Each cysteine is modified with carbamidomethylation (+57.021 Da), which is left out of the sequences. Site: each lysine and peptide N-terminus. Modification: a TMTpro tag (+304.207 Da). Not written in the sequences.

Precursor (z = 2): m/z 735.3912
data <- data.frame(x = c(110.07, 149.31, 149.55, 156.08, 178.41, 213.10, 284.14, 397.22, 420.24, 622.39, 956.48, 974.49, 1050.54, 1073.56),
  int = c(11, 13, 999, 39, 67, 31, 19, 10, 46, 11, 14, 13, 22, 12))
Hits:
- DPPSWSVLAGH - near certain, 99%
PTMs: only the fixed ones | Monoisotopic mass: 1468.7635 Da | Precursor error: +2.9 ppm | Backbone bonds with an ion: 6 of 10 | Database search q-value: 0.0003 | Source protein: Talin-1 (TLN1, Q9Y490) | Location: 1626-1636 | Species: Homo sapiens
Assignments: 156.08: y1 +H, 213.10: y2 +G, 284.14: y3 +A, 397.22: y4 +L, 1050.54: y10, 420.24: b1 +D, 974.49: b6, 1073.56: b7 +V, 956.48: b6-H2O, 110.07: H immonium

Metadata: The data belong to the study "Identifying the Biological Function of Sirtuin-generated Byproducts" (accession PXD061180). Sample species: Homo sapiens. Conditions of this sample: strain: HCT116; material: cell lysate; extract: soluble fraction after 48-58 °C heat gradient; multiplexed treatments: water control, O-acetyl-ADP-ribose, ADP-ribose, nicotinamide, NAD, AMP (1 mM each). Proteins were subjected to digestion with trypsin. MS2 spectra: HCD, acquired on Orbitrap Fusion Lumos.